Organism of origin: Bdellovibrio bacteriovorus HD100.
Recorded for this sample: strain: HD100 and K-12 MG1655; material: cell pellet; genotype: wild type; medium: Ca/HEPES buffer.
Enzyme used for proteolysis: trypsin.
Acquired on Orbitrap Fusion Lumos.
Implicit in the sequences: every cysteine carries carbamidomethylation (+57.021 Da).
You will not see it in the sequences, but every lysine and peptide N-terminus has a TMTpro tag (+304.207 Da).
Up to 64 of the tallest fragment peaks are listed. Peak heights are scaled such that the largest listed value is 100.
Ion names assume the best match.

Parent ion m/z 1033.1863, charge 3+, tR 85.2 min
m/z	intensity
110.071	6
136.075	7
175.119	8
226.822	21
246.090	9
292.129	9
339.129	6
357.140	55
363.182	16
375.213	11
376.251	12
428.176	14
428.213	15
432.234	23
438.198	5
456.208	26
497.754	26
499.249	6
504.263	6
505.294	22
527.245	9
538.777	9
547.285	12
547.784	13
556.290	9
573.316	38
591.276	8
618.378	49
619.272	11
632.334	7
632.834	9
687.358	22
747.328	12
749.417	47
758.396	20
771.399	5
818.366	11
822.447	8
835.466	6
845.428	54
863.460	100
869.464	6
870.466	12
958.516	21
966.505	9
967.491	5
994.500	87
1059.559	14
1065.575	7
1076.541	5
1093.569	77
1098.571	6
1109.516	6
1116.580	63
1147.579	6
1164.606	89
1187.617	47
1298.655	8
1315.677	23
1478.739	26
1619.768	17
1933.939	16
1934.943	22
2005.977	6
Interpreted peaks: 175.119: y1 +R, 363.182: y3 +GM, 573.316: y5 +PI, 687.358: y6 +N, 758.396: y7 +A, 845.428: y8 +S, 958.516: y9 +L, 1059.559: y10 +T, 1116.580: y11 +G, 1187.617: y12 +A, 1315.677: y13 +Q, 1478.739: y14 +Y, 1933.939: y19, 376.251: b1 +A, 505.294: b2 +E, 618.378: b3 +L, 749.417: b4 +M, 863.460: b5 +N, 994.500: b6 +M, 1093.569: b7 +V, 1164.606: b8 +A, 556.290: y5-NH3, 1098.571: y11-H2O, 1298.655: y13-NH3, 1076.541: b7-NH3, 1147.579: b8-NH3, 835.466: a5, 966.505: a6, 1065.575: a7, 246.090: int. MN, 292.129: int. YQ, 357.140: int. PSGD, 456.208: int. PSGDV, 619.272: int. PSGDVY, 136.075: Imm-Y, 1934.943: y19 isotope
Top candidate: AELMNMVAPSGDVYQAGTLSANPIGMR
Assignment confidence: 99%
PTMs: only the fixed ones | Formula: C126[13C]7H218N34[15N]2O42S3 | Calculated monoisotopic mass: 3096.5367 Da | Explained intensity: 78% | Bond coverage: 20 of 26 | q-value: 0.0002 | Species: Bdellovibrio bacteriovorus | Measured neutral mass: 3096.537 Da